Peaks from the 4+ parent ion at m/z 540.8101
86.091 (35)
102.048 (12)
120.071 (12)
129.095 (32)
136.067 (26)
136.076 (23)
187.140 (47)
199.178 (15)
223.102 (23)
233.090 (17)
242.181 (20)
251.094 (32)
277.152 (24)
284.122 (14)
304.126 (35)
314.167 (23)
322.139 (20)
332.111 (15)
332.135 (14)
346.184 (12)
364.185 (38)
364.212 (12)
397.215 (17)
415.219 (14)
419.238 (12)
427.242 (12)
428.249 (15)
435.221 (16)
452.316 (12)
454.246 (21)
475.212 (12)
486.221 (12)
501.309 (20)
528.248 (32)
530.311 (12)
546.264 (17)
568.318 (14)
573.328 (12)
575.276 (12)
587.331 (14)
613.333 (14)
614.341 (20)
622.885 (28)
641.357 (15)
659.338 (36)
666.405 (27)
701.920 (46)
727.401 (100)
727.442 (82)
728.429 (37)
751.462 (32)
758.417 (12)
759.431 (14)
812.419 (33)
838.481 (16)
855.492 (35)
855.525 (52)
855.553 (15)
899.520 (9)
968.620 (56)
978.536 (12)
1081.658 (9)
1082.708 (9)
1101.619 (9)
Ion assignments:
m/z 501.309: y4
m/z 727.401: y6
m/z 364.212: y6^2+
m/z 855.492: y7
m/z 428.249: y7^2+
m/z 1081.658: y9
m/z 346.184: b3
m/z 475.212: b4
m/z 546.264: b5
m/z 659.338: b6
m/z 758.417: b7
m/z 613.333: y5-NH3
m/z 838.481: y7-NH3
m/z 614.341: y10-NH3^2+
m/z 899.520: y16-NH3^2+
m/z 528.248: b5-H2O
m/z 187.140: a2
m/z 304.126: internal ASY-H2O
m/z 314.167: internal EAL
m/z 322.139: internal ASY
m/z 364.185: internal SYL
m/z 435.221: internal ASYL
m/z 452.316: internal LIKP
m/z 136.076: Y immonium
Call: TLMEALVASYLIKPEVQVR [good, 90%]
Mods: none
Error: +4.1 ppm
Backbone bonds with an ion: 9 of 18
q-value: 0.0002
Protein: Proteasome adapter and scaffold protein ECM29 (ECPAS, Q5VYK3)
Residues: 479-497
Organism: Homo sapiens
Observed mass: 2159.211 Da
Order not fixed by the main ion series: T1-M3, A8-Y10, P14-E15, V16-R19

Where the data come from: Sample origin: Homo sapiens. Deep proteome profiling of a human induced pluripotent stem cell line by single-shot LC-MS/MS on a two-meter monolithic silica C18 capillary column without prefractionation. there are no experimental groups. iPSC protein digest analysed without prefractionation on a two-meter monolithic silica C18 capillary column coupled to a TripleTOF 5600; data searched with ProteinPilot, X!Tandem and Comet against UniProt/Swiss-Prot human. Recorded for this sample: strain: 414C2 induced pluripotent stem cell line; material: cells. The digesting enzyme was trypsin. The peptides were measured on TripleTOF 5600.